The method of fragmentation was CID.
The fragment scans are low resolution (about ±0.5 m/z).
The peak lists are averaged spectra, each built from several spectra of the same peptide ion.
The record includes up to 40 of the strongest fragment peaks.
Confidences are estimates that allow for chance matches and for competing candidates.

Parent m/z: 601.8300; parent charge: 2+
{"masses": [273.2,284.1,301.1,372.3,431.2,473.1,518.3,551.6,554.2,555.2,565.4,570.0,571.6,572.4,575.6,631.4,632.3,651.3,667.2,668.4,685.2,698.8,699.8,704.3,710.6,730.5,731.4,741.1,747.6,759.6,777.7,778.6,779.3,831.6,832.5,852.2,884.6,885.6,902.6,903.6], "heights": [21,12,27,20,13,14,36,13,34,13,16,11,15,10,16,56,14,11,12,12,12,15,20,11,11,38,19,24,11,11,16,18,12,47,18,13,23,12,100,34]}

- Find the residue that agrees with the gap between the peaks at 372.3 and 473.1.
  For a gap of 100.8, the match is threonine (T), with residue mass 101.0.

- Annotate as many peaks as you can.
  a2 = 273.2, b2-NH3 = 284.1, b2 = 301.1, b3 = 372.3, y4 = 431.2, b4 = 473.1, y5 = 518.3, b5-H2O = 554.2, b5-H2O isotope = 555.2, y6 = 631.4, y6 isotope = 632.3, b6-NH3 = 668.4, y7 = 730.5, y7 isotope = 731.4, y8 = 831.6, y8 isotope = 832.5, y9 = 902.6, y9 isotope = 903.6

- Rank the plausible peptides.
    NWATVLSNGIK, probability 0.99

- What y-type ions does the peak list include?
  y4, y5, y6, y7, y8 and y9.

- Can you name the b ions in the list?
  b2, b3 and b4.

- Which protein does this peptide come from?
  Uncharacterized protein C1105.01 (SPBC1105.01, Q9Y824), residues 357 to 367.